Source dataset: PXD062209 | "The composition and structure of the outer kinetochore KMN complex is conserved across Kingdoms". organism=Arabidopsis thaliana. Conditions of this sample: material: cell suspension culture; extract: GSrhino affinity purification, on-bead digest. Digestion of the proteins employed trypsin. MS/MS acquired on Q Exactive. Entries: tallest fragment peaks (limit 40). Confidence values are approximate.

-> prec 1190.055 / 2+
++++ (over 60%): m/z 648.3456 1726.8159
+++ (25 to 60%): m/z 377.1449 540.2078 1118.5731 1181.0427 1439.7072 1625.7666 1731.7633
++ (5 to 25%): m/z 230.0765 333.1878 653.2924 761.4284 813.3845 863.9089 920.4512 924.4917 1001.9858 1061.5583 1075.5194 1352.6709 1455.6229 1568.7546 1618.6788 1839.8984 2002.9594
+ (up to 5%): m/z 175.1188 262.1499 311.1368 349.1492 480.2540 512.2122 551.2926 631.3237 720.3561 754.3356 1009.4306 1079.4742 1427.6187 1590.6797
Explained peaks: 175.1188 y1, 230.0765 b2, 262.1499 y2, 311.1368 int. FY, 333.1878 y3, 349.1492 a3, 377.1449 b3, 480.2540 y4, 512.2122 a4, 540.2078 b4, 551.2926 y5, 631.3237 y6-NH3, 648.3456 y6, 653.2924 b5, 720.3561 y13^2, 754.3356 b6, 761.4284 y7, 813.3845 y15^2, 863.9089 y16^2, 920.4512 y17^2, 924.4917 y8, 1001.9858 y18^2, 1009.4306 b9-H2O, 1061.5583 y9, 1075.5194 y19^2, 1118.5731 y10, 1181.0427 parent-H2O^2, 1352.6709 y12, 1427.6187 a13, 1439.7072 y13, 1455.6229 b13, 1568.7546 y14, 1590.6797 a14, 1618.6788 b14, 1625.7666 y15, 1726.8159 y16, 1731.7633 b15, 1839.8984 y17, 2002.9594 y18
Peptide call: NDFYITGESYAGHYIPAFASR
Match probability: 99%
Chemical formula: C110H151N27O33; Monoisotopic mass: 2378.0968 Da; Intensity explained: 100%; Bond coverage: 18 of 20; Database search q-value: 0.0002